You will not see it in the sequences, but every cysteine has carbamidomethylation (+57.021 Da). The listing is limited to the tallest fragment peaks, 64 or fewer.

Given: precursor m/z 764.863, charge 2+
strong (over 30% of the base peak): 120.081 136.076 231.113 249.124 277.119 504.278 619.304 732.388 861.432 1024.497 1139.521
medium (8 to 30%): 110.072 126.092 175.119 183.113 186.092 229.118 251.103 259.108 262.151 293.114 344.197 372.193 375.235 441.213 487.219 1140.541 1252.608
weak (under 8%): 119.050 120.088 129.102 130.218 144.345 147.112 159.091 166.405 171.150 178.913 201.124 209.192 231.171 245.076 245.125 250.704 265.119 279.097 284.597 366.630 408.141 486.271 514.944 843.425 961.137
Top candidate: EFLDYQ(deam)LDELSR
Certainty: confident
Calculated monoisotopic mass: 1527.7093 Da
Backbone bonds with an ion: 10 of 11
Measured neutral mass: 1527.711 Da
Assignments: 120.081: imm. F; 136.076: imm. Y; 175.119: y1; 183.113: int LS-H2O; 201.124: int LS; 229.118: int LD; 245.076: int DE; 245.125: y2-NH3; 249.124: a2; 251.103: int DY-CO; 259.108: b2-H2O; 262.151: y2; 265.119: int YQ(deam)-CO; 277.119: b2; 279.097: int DY; 293.114: int YQ(deam); 372.193: b3-H2O; 375.235: y3; 408.141: int DYQ(deam); 486.271: y4-H2O; 487.219: b4-H2O; 504.278: y4; 619.304: y5; 732.388: y6; 843.425: y7-H2O; 861.432: y7; 1024.497: y8; 1139.521: y9; 1252.608: y10

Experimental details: Organism(s): Homo sapiens. The peptides come from proteins digested with trypsin. How were the ions fragmented? By HCD.